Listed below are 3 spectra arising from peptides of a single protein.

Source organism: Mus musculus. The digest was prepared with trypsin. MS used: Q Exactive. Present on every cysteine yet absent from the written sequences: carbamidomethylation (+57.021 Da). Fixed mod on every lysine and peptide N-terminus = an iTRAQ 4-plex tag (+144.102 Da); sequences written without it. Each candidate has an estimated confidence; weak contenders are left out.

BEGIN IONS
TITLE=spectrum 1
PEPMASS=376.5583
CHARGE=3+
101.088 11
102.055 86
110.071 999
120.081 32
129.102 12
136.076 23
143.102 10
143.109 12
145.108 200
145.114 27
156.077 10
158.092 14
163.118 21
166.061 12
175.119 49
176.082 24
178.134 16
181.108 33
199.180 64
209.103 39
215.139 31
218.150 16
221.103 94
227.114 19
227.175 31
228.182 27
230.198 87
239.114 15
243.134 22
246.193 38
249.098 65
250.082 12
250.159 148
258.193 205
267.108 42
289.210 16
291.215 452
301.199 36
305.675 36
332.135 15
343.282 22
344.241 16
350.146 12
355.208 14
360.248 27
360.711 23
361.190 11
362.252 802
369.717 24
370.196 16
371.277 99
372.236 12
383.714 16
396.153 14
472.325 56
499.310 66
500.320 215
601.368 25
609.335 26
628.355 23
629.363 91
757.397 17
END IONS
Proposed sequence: LLEEHAK
Conf.: near certain
Could also be: none close
Labelled peaks:
  102.055 Imm-E
  110.071 Imm-H
  145.108 tag ion
  181.108 int HA-CO
  209.103 int HA
  215.139 int LE-CO
  230.198 a1
  239.114 int EH-CO
  243.134 int LE
  249.098 int EH-H2O
  250.159 y3++
  258.193 b1
  267.108 int EH
  291.215 y1
  305.675 y4-H2O++
  343.282 a2
  344.241 y2-H2O
  362.252 y2
  370.196 y5-H2O++
  371.277 b2
  383.714 b5++
  396.153 int EEH
  472.325 a3
  499.310 y3
  500.320 b3
  601.368 a4
  628.355 y4
  629.363 b4
  757.397 y5

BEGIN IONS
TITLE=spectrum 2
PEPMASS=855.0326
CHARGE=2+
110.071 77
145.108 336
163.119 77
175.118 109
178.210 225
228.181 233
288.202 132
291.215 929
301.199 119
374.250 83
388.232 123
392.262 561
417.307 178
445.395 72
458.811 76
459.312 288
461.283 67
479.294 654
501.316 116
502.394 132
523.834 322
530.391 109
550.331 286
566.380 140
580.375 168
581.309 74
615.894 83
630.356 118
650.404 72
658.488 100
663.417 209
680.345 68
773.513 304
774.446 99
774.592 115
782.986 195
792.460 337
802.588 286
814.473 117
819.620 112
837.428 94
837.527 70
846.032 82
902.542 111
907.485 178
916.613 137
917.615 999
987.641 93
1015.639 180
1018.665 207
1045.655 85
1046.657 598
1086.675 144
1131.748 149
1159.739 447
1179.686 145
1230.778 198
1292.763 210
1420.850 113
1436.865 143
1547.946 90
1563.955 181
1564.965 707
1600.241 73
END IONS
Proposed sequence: KLKDELASTK
Conf.: near certain
Could also be: none close
Labelled peaks:
  145.108 tag ion
  291.215 y1
  374.250 y2-H2O
  388.232 int KD
  392.262 y2
  417.307 b1
  461.283 y3-H2O
  479.294 y3
  501.316 int LKD
  502.394 a2
  523.834 b5++
  530.391 b2
  550.331 y4
  580.375 b6++
  615.894 b7++
  630.356 int LKDE
  650.404 b8-H2O++
  663.417 y5
  774.446 y6-H2O
  774.592 a3
  792.460 y6
  802.588 b3
  846.032 p-H2O++
  907.485 y7
  917.615 b4
  1018.665 a5
  1046.657 b5
  1131.748 a6
  1159.739 b6
  1179.686 y8
  1230.778 b7
  1292.763 y9

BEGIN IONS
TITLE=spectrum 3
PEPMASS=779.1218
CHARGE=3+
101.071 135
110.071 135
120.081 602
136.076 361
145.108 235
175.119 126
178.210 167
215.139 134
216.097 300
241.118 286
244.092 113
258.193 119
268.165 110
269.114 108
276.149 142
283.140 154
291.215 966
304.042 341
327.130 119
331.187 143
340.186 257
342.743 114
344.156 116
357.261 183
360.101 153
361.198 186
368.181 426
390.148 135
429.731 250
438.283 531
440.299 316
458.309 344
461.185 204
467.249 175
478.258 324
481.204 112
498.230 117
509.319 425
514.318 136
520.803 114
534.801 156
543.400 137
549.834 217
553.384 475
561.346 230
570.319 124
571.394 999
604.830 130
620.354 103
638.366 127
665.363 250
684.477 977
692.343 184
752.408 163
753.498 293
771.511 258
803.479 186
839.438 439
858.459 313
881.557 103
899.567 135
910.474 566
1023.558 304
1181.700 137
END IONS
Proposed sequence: LVTLISQQATLLASNEAFK
Conf.: near certain
Could also be: none close
Labelled peaks:
  101.071 Imm-Q
  120.081 Imm-F
  145.108 tag ion
  215.139 int TL
  216.097 int SQ
  244.092 int NE
  258.193 b1
  291.215 y1
  344.156 int SQQ
  357.261 b2
  438.283 y2
  440.299 b3-H2O
  458.309 b3
  509.319 y3
  543.400 a4
  553.384 b4-H2O
  571.394 b4
  620.354 y4-H2O
  638.366 y4
  684.477 b5
  752.408 y5
  753.498 b6-H2O
  771.511 b6
  839.438 y6
  881.557 b7-H2O
  899.567 b7
  910.474 y7
  1023.558 y8
  1181.700 b10-H2O

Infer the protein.
B-cell receptor-associated protein 31 (Bcap31, Q61335).

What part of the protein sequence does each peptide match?
LVTLISQQATLLASNEAFK (119-137), KLKDELASTK (189-198), LLEEHAK (225-231).

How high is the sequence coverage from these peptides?
15% coverage, from 36 of 245 residues.